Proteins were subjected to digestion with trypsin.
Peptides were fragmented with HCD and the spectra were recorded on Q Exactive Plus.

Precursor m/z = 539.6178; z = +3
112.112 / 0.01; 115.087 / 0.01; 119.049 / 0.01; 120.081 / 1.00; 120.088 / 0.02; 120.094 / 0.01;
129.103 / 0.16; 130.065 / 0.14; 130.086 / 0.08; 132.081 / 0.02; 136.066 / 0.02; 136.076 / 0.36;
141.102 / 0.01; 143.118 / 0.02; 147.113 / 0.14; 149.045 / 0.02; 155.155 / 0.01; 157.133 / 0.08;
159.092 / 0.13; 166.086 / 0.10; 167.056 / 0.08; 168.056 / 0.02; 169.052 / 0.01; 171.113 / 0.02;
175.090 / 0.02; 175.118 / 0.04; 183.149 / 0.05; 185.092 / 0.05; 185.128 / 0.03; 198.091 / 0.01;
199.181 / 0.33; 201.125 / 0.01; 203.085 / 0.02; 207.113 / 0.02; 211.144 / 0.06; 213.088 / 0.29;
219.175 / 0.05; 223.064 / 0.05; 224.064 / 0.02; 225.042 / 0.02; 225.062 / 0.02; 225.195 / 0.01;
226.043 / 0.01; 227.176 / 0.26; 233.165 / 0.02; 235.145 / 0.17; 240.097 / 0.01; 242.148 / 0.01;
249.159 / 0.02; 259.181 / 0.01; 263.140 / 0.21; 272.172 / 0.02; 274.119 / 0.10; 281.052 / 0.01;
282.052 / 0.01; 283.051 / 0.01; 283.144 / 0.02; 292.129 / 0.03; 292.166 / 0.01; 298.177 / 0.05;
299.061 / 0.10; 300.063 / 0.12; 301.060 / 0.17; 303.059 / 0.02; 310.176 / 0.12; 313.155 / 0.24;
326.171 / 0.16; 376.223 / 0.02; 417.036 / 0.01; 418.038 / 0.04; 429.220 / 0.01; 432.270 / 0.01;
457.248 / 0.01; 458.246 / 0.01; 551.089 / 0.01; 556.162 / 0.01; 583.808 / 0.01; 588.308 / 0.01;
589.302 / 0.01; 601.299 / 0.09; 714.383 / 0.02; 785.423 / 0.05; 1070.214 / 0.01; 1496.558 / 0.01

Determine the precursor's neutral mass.
1615.832 Da = 3 × (m/z − 1.00728).

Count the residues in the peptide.
A total of 14 residues.

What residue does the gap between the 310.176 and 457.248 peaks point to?
With a residue mass of 147.068, phenylalanine (F) matches the gap of 147.072.

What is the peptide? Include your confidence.
VYIPDIMAIGSFYK [0.99]

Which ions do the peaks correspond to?
immonium F 120.081
y(1)-H2O 129.103
y(1)-NH3 130.086
immonium Y 136.076
y(1) 147.113
a(2) 235.145
internal AIG 242.148
b(2) 263.140
internal GSF-H2O 274.119
internal GSF 292.129
y(2)-H2O 292.166
y(2) 310.176
internal IPD 326.171
b(3) 376.223
y(3) 457.248
b(5) 588.308
y(5) 601.299
y(6) 714.383
y(7) 785.423

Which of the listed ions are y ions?
y1, y2, y3, y5, y6 and y7.

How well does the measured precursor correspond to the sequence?
Compared with the calculated m/z (539.6179), the error amounts to -0.3 ppm.

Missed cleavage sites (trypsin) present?
Missed sites: 0.

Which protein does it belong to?
Uptake hydrogenase large subunit (EHO51_17480, A0A3G8MAN2, Methylocystis rosea), residues 300 to 313.